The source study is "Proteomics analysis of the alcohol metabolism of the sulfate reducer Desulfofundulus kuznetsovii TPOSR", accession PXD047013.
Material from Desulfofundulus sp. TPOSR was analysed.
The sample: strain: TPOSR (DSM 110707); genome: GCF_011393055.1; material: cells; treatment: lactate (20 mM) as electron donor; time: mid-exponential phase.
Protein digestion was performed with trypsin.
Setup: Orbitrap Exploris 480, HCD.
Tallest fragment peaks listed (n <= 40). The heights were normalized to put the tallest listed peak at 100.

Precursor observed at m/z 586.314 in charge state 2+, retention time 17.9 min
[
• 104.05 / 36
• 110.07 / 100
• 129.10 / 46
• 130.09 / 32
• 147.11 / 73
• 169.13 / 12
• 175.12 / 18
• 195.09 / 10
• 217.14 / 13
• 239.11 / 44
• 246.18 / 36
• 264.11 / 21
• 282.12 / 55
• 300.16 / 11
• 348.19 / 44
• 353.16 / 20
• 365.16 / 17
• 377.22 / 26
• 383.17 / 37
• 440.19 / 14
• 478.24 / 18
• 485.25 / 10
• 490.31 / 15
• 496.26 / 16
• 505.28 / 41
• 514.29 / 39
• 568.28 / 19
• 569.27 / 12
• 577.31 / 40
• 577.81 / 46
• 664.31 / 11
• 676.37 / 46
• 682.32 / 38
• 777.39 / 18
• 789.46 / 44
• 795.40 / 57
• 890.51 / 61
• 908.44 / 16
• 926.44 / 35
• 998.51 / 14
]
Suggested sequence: TGHTVGEIMVK, probability 98%
PTMs: none
Chemical formula: C50H86N14O16S
Calculated mass: 1170.6067 Da
Matched intensity: 59%
Cleavages seen: 5 of 10
Measured neutral mass: 1170.613 Da
Peak annotations:
[
• 104.05 / 36 (immonium M)
• 110.07 / 100 (immonium H)
• 129.10 / 46 (y1-H2O)
• 130.09 / 32 (y1-NH3)
• 147.11 / 73 (y1)
• 169.13 / 12 (n/a)
• 175.12 / 18 (n/a)
• 195.09 / 10 (int. GH)
• 217.14 / 13 (n/a)
• 239.11 / 44 (int. HT)
• 246.18 / 36 (y2)
• 264.11 / 21 (n/a)
• 282.12 / 55 (n/a)
• 300.16 / 11 (n/a)
• 348.19 / 44 (n/a)
• 353.16 / 20 (n/a)
• 365.16 / 17 (n/a)
• 377.22 / 26 (y3)
• 383.17 / 37 (n/a)
• 440.19 / 14 (n/a)
• 478.24 / 18 (b5-H2O)
• 485.25 / 10 (n/a)
• 490.31 / 15 (y4)
• 496.26 / 16 (n/a)
• 505.28 / 41 (n/a)
• 514.29 / 39 (n/a)
• 568.28 / 19 (n/a)
• 569.27 / 12 (n/a)
• 577.31 / 40 (precursor-H2O²⁺)
• 577.81 / 46 (precursor-H2O²⁺ isotope)
• 664.31 / 11 (b7-H2O)
• 676.37 / 46 (y6)
• 682.32 / 38 (b7)
• 777.39 / 18 (b8-H2O)
• 789.46 / 44 (n/a)
• 795.40 / 57 (b8)
• 890.51 / 61 (n/a)
• 908.44 / 16 (b9-H2O)
• 926.44 / 35 (b9)
• 998.51 / 14 (n/a)
]